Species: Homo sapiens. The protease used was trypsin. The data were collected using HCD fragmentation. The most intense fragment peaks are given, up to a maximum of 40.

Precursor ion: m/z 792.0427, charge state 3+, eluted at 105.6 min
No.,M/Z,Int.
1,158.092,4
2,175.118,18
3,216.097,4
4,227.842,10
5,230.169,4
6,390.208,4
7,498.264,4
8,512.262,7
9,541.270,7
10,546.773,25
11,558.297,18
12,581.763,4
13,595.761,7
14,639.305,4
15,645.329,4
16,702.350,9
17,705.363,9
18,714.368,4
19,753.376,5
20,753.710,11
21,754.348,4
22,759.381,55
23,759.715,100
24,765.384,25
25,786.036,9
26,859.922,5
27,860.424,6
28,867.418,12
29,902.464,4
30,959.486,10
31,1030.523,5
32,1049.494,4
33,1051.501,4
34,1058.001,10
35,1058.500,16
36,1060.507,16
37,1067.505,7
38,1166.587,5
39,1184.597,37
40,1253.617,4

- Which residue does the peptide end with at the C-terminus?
  Arginine [R].

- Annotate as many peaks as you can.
  * 175.118 = y1
* 390.208 = y3
* 558.297 = y5
* 645.329 = y6
* 702.350 = y7
* 902.464 = y9
* 959.486 = y10
* 1030.523 = y11
* 1184.597 = y13
* 754.348 = y15^2
* 639.305 = b3
* 867.418 = b5
* 512.262 = b6^2
* 595.761 = b7^2
* 158.092 = y1-NH3
* 541.270 = y5-NH3
* 1166.587 = y13-H2O
* 1253.617 = y14-H3PO4
* 705.363 = y15-H3PO4^2
* 546.773 = b7-H3PO4^2
* 859.922 = b15-H3PO4^2
* 759.381 = parent-H3PO4^3
* 786.036 = parent-H2O^3
* 216.097 = int SQ
* 759.715 = parent-H3PO4^3 iso1
* 860.424 = b15-H3PO4^2 iso1

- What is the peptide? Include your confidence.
  (tmtpro)-SC(cam)SIDRS(ph)PGAGSLGSPASQR [99%]

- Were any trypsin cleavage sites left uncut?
  The count is 1, after R6.

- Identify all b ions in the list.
  b3, b5, b6 and b7.

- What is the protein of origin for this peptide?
  LIM domain kinase 1 (LIMK1, P53667), residues 296 to 315.